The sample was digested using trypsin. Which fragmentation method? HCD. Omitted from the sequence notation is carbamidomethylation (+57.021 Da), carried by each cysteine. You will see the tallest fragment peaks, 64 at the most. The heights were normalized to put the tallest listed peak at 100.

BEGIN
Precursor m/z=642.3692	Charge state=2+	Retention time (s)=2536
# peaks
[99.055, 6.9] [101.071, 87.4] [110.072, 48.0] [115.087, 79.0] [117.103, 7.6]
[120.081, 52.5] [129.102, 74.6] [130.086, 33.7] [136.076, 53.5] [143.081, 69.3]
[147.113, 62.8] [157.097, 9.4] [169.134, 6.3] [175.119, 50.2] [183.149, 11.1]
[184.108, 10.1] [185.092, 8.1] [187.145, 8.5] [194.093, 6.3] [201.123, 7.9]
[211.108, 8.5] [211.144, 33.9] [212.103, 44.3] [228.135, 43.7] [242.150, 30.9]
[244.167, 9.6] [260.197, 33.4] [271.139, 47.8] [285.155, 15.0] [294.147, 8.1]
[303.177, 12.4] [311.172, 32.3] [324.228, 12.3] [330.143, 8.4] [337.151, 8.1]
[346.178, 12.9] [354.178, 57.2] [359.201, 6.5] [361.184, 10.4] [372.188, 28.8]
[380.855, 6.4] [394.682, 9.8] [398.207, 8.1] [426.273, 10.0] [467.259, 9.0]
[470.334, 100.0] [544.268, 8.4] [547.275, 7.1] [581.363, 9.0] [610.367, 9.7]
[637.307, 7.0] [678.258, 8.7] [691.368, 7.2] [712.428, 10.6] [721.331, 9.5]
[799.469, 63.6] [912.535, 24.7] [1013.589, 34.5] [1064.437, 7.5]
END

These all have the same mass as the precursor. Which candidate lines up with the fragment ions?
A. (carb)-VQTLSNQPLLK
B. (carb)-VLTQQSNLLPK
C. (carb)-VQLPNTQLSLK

The answer is (carb)-VQTLSNQPLLK, option A.

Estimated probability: 0.99
Matched peaks: 101.071 -> imm Q, 115.087 -> a_1, 129.102 -> y_1-H2O, 130.086 -> y_1-NH3, 143.081 -> b_1, 147.113 -> y_1, 183.149 -> internal PL-CO, 201.123 -> internal LS, 211.144 -> internal PL, 260.197 -> y_2, 271.139 -> b_2, 324.228 -> internal PLL, 330.143 -> internal SNQ, 354.178 -> b_3-H2O, 372.188 -> b_3, 467.259 -> b_4-H2O, 470.334 -> y_4, 581.363 -> y_5-NH3, 712.428 -> y_6, 799.469 -> y_7, 1013.589 -> y_9